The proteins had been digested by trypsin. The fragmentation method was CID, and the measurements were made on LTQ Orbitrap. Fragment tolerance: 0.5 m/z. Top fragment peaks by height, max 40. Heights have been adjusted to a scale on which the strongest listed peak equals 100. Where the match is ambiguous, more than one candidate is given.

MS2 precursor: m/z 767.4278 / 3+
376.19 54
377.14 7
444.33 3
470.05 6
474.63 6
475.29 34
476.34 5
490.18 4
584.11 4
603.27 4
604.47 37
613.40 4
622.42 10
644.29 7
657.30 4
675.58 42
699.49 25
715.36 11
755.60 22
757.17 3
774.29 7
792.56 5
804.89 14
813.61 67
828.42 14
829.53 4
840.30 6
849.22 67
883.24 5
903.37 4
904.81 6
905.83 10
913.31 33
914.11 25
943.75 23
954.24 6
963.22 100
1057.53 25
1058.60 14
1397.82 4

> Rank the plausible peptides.
[TMT6plex]-TLSLALDNPNEEVAEVK[TMT6plex]
Chance of being right: 99%

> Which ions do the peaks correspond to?
376.19 y(1)+; 377.14 y(1)+ isotope; 444.33 b(2)+; 475.29 y(2)+; 476.34 y(2)+ isotope; 604.47 y(3)+; 613.40 y(9)-H2O++; 622.42 y(9)++; 644.29 b(4)+; 657.30 y(4)-H2O+; 675.58 y(4)+; 699.49 b(11)++; 715.36 b(5)+; 774.29 y(5)+; 804.89 b(13)-H2O++ or b(13)-NH3++; 813.61 b(13)++; 828.42 b(6)+; 829.53 b(6)+ isotope; 849.22 b(14)++; 903.37 y(6)+; 913.31 b(15)++; 963.22 b(16)++; 1057.53 b(8)+; 1058.60 b(8)+ isotope; 1397.82 b(11)+

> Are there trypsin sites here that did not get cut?
The peptide contains none.